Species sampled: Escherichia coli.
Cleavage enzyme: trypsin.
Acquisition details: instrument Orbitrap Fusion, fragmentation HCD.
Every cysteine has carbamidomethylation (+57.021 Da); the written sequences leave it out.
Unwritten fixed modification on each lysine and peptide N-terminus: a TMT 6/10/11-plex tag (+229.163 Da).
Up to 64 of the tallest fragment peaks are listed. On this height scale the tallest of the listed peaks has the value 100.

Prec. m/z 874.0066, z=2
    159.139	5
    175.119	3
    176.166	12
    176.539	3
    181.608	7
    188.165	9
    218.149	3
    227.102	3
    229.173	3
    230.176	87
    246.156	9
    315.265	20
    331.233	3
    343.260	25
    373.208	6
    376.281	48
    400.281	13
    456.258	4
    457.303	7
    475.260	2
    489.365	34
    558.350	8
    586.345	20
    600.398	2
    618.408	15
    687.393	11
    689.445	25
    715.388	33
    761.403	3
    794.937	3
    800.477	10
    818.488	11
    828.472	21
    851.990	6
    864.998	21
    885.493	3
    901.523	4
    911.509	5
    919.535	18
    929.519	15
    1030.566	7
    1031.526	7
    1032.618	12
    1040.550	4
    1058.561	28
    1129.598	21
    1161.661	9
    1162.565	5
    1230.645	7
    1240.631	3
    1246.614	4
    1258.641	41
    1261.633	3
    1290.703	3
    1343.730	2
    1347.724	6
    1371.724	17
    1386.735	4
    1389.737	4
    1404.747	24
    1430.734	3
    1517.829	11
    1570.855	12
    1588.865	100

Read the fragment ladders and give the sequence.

With m/z 874.0066 and charge 2+, the precursor has a neutral mass of 1745.999 Da.

y fragments, read from the C-terminus, starting with one water and one proton (19.018):
y1 376.281: +357.263 = K(+229.16)
y2 489.365: +113.084 = L/I
y3 618.408: +129.043 = E
y4 689.445: +71.037 = A
y5 818.488: +129.043 = E
y6 919.535: +101.047 = T
y7 1032.618: +113.083 = L/I
y8 1161.661: +129.043 = E
y9 1290.703: +129.042 = E
y10 1347.724: +57.021 = G
y11 1404.747: +57.023 = G
The gap from the last y ion to the whole peptide (MH+) is 342.26, which corresponds to L/I with the terminal +229.16

From a start of one proton (1.007), the b ions read from the N-terminal end:
b1 343.260: +342.253 = L/I with the terminal +229.16
b2 400.281: +57.021 = G
b3 457.303: +57.022 = G
b4 586.345: +129.042 = E
b5 715.388: +129.043 = E
b6 828.472: +113.084 = L/I
b7 929.519: +101.047 = T
b8 1058.561: +129.042 = E
b9 1129.598: +71.037 = A
b10 1258.641: +129.043 = E
b11 1371.724: +113.083 = L/I
Last b -> MH+ - H2O (whole peptide): 357.27 = K(+229.16)

The sequence assigned to this spectrum is LGGEELTEAEIK, and its computed mass is 1745.982 Da. Note that the steps do not separate L from I.

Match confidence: 0.99
Labelled peaks:
315.265 a1
343.260 b1
376.281 y1
400.281 b2
457.303 b3
489.365 y2
558.350 a4
586.345 b4
600.398 y3-18
618.408 y3
687.393 a5
689.445 y4
715.388 b5
800.477 y5-18
818.488 y5
828.472 b6
864.998 precursor-18^2
901.523 y6-18
911.509 b7-18
919.535 y6
929.519 b7
1030.566 a8
1032.618 y7
1040.550 b8-18
1058.561 b8
1129.598 b9
1161.661 y8
1230.645 a10
1240.631 b10-18
1258.641 b10
1290.703 y9
1343.730 a11
1347.724 y10
1371.724 b11
1386.735 y11-18
1404.747 y11